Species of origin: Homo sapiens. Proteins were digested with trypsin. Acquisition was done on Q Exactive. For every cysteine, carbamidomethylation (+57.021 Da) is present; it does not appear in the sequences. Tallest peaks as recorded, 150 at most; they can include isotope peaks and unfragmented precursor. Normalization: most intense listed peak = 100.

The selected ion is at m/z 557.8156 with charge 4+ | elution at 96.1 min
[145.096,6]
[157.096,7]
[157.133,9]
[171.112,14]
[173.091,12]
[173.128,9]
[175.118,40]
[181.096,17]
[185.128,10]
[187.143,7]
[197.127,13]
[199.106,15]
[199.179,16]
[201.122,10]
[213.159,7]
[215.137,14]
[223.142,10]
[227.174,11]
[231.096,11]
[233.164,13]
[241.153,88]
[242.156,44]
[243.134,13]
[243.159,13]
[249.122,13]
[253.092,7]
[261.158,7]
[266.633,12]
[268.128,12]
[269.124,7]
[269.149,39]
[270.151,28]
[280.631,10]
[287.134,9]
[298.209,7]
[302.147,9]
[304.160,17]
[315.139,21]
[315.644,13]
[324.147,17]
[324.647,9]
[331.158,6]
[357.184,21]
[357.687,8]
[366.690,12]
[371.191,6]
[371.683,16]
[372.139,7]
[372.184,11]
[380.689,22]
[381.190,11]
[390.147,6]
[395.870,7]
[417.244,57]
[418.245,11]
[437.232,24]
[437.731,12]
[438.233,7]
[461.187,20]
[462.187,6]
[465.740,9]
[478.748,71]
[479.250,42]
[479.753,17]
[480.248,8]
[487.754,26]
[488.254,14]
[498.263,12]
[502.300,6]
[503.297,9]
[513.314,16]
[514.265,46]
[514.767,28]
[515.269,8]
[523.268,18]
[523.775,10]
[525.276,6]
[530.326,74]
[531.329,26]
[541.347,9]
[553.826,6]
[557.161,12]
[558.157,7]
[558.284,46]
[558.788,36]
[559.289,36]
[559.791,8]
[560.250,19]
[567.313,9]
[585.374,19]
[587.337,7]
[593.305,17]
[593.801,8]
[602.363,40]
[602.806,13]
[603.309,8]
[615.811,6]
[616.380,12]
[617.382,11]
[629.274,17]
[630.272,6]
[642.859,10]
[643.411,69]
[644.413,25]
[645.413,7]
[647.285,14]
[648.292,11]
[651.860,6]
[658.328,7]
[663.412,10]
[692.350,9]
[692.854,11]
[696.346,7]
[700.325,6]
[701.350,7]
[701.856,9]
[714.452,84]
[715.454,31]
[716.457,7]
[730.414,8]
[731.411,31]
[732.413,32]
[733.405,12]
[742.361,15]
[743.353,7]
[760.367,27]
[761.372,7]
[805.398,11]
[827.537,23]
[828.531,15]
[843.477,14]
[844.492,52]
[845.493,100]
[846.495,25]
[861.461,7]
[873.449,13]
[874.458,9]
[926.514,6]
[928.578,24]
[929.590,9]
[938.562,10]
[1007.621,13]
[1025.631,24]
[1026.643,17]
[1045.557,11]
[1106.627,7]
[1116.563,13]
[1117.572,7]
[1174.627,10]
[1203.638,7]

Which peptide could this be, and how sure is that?
* HDHAVSLLTAASPTIALLLER	near certain

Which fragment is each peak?
y1: 175.12
y2: 304.16
y3: 417.24
y4: 530.33
y5: 643.41
y6: 714.45
y7: 827.54
y8: 928.58
y9: 1025.63
y9(2+): 513.31
b2: 253.09
b3: 390.15
b4: 461.19
b4(2+): 231.10
b5: 560.25
b5(2+): 280.63
b6: 647.29
b6(2+): 324.15
b7: 760.37
b7(2+): 380.69
b8: 873.45
b8(2+): 437.23
b9(2+): 487.75
b10(2+): 523.27
b11: 1116.56
b14(2+): 701.35
y2-NH3: 287.13
y9-H2O: 1007.62
b3-H2O: 372.14
b6-H2O: 629.27
b6-H2O(2+): 315.14
b7-H2O: 742.36
b7-H2O(2+): 371.68
b9-H2O(2+): 478.75
b10-H2O(2+): 514.27
b12-H2O(2+): 593.31
b14-H2O(2+): 692.35
internal TA-CO: 145.10
internal IA-CO: 157.13
internal AV: 171.11
internal TA: 173.09
internal SL-CO: 173.13
internal PT-H2O: 181.10
internal IA: 185.13
internal LT-CO: 187.14
internal LT-H2O: 197.13
internal PT: 199.11
internal LL-CO: 199.18
internal SL: 201.12
internal LT: 215.14
internal LL: 227.17
internal LE: 243.13
internal IAL: 298.21
internal TAAS: 331.16
b6-H2O(2+)+i: 315.64
b6(2+)+i: 324.65
b7-H2O(2+)+i: 372.18
b7(2+)+i: 381.19
y3+i: 418.25
b8(2+)+i: 437.73
b8(2+)+2i: 438.23
b4+i: 462.19
b9-H2O(2+)+i: 479.25
b9-H2O(2+)+2i: 479.75
b9(2+)+i: 488.25
b10-H2O(2+)+i: 514.77
b10-H2O(2+)+2i: 515.27
y4+i: 531.33
b6-H2O+i: 630.27
y5+i: 644.41
y5+2i: 645.41
b6+i: 648.29
b14-H2O(2+)+i: 692.85
b14(2+)+i: 701.86
y6+i: 715.45
y6+2i: 716.46
b7+i: 761.37
b8+i: 874.46
y9+i: 1026.64
b11+i: 1117.57